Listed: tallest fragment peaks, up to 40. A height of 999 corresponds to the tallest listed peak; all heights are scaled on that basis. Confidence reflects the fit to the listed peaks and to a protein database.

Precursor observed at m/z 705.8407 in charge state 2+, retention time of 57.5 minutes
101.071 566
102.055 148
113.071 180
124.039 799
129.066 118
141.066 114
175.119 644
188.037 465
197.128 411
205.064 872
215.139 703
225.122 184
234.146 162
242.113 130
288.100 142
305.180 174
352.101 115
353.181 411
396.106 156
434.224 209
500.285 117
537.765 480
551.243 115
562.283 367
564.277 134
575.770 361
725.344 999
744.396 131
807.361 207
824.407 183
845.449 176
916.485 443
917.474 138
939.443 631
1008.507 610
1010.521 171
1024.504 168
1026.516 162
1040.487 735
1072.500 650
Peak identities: 234.15 [y2], 305.18 [y3], 434.22 [y4], 562.28 [y5], 725.34 [y6], 824.41 [y7], 939.44 [y8], 1040.49 [y9], 575.77 [y10-H2O++], 225.12 [b2-H2O], 353.18 [b3-H2O], 102.06 [a1], 215.14 [a2], 101.07 [imm. Q]
Best hit: ELQTDVYQEASK
Assignment confidence: firm
Lower-ranked matches: none
Modified residues: none
Chemical formula: C60H95N15O24
Theoretical neutral mass: 1409.6674 Da
Precursor mass error: -0.4 ppm
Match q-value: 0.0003
Protein: RRM domain-containing protein (CHLRE_07g352650v5, A0A2K3DLE6)
Protein positions: 417-428
Protein's organism: Chlamydomonas reinhardtii
Neutral mass: 1409.667 Da

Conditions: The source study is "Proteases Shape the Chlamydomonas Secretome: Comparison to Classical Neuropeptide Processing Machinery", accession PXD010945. Organism(s): Chlamydomonas reinhardtii. Soluble mating secretome separated by SDS-PAGE, gel slices in-gel digested with trypsin; nanoUPLC C18 reversed-phase, 3-35% acetonitrile gradient, Orbitrap Fusion DDA; Mascot search. Recorded for this sample: material: soluble secretome of mating gametes; extract: SDS-PAGE gel slice, tryptic digest. For digestion, trypsin was used. The mass spectrometer used for acquisition was Orbitrap Fusion.